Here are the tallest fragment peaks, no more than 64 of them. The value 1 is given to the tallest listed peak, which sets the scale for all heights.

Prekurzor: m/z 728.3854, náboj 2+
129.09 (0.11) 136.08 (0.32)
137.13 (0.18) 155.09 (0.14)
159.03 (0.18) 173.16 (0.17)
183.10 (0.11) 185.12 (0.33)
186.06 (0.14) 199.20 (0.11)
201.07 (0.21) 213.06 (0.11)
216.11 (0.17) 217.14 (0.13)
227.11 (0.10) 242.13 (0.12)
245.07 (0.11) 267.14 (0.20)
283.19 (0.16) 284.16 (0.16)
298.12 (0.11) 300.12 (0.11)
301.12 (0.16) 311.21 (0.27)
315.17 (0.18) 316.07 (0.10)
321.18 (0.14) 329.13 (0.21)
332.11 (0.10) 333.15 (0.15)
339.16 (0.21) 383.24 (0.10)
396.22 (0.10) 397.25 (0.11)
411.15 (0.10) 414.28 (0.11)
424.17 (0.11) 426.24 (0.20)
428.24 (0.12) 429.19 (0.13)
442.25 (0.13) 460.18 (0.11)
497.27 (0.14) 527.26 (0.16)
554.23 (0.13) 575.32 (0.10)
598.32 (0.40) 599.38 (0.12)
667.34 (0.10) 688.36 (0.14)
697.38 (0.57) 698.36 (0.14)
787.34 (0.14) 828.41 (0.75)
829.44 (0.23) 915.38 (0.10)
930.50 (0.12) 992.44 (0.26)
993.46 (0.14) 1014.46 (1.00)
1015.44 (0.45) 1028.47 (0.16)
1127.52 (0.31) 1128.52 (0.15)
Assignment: AGSLLWMVATSPGR(+10) 0.99
Modified residues: a heavy SILAC label on R14 | Monoisotopic mass: 1454.7579 Da | Cleavages seen: 12 of 13 | Protein's organism: Homo sapiens | Order not shown by the fragments: A1-G2
Fragment matches: 129.09 is b2 | 159.03 is Imm-W | 185.12 is y1 | 216.11 is b3 | 242.13 is y2 | 301.12 is a4 | 311.21 is b4-18 | 321.18 is y3-18 | 329.13 is b4 | 339.16 is y3 | 414.28 is a5 | 424.17 is b5-18 | 426.24 is y4 | 442.25 is b5 | 527.26 is y5 | 598.32 is y6 | 599.38 is y6 isotope | 697.38 is y7 | 698.36 is y7 isotope | 828.41 is y8 | 829.44 is y8 isotope | 1014.46 is y9 | 1015.44 is y9 isotope | 1127.52 is y10 | 1128.52 is y10 isotope

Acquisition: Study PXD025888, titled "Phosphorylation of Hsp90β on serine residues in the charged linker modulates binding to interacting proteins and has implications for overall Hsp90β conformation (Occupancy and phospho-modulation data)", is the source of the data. The sample was sourced from Homo sapiens. Instrument used: Orbitrap Fusion. Fragments were measured at unit resolution, so match them within 0.5 m/z.